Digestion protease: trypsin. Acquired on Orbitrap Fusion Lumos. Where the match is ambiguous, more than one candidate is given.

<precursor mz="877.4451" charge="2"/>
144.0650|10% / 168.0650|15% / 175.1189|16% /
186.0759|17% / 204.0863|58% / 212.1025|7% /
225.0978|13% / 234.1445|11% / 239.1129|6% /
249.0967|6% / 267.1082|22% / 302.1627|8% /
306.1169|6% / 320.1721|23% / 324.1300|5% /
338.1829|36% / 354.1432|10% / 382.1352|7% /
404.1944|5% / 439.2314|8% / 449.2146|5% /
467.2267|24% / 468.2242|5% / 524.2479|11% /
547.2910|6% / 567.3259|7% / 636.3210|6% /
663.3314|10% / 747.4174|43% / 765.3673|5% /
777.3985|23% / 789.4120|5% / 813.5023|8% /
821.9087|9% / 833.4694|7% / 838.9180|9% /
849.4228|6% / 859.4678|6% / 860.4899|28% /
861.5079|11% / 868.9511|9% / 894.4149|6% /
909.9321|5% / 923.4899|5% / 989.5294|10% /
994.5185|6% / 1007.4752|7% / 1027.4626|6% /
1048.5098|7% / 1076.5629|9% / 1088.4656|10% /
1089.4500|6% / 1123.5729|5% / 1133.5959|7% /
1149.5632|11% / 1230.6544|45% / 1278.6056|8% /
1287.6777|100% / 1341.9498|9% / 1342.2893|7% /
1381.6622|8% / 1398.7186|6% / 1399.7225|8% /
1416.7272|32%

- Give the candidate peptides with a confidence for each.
  LSHEGPGSELPAGALYR - 99%

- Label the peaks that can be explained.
  m/z 1287.6777: y13
m/z 1230.6544: y12
m/z 747.4174: y7
m/z 338.1829: b3
m/z 1416.7272: b15
m/z 860.4899: y8
m/z 467.2267: b4
m/z 320.1721: b3-H2O
m/z 777.3985: y15^2
m/z 267.1082: int. HE
m/z 175.1189: y1
m/z 225.0978: int. SH
m/z 524.2479: b5
m/z 354.1432: int. SHE
m/z 989.5294: y9
m/z 868.9511: precursor-NH3^2
m/z 1076.5629: y10
m/z 439.2314: a4
m/z 1399.7225: b15-H2O iso1
m/z 1007.4752: b10
m/z 1133.5959: y11
m/z 212.1025: int. GPG
m/z 1398.7186: b15-H2O
m/z 239.1129: int. HE-CO
m/z 249.0967: int. HE-H2O
m/z 324.1300: int. HEG
m/z 449.2146: b4-H2O
m/z 765.3673: b8

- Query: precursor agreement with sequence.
  The deviation from the calculated m/z of 877.4470 is -2.2 ppm.